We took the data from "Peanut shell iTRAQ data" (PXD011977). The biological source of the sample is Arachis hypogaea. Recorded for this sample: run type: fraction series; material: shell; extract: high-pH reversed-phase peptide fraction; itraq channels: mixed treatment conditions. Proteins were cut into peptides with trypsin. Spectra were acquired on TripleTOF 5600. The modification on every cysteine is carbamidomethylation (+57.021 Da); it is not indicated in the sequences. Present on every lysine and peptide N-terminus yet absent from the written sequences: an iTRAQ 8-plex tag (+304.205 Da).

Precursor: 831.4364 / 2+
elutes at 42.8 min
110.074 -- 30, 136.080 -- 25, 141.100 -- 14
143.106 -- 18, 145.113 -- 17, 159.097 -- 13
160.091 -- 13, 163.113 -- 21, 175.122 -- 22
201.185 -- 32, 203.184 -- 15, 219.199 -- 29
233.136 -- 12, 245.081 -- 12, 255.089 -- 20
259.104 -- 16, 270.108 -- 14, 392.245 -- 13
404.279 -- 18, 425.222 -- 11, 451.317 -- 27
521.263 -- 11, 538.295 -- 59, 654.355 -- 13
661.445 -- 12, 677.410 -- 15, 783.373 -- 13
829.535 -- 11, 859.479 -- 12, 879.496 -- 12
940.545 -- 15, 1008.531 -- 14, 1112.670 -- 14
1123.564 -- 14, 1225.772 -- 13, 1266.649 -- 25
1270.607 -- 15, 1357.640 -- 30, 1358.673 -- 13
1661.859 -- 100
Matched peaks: 175.122 y1 | 392.245 b1 | 425.222 y3 | 521.263 y4-NH3 | 538.295 y4 | 783.373 b4 | 879.496 y7 | 1008.531 y8 | 1123.564 y9 | 1270.607 y10 | 1661.859 precursor
Proposed peptide: SFDELLDLSYR - 99%
Modified residues: only the fixed ones
Precursor error: -2.0 ppm
Backbone bonds with an ion: 7 of 10
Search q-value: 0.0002
Measured neutral mass: 1660.858 Da
Residues the ladder does not order: L5-D7, S9-Y10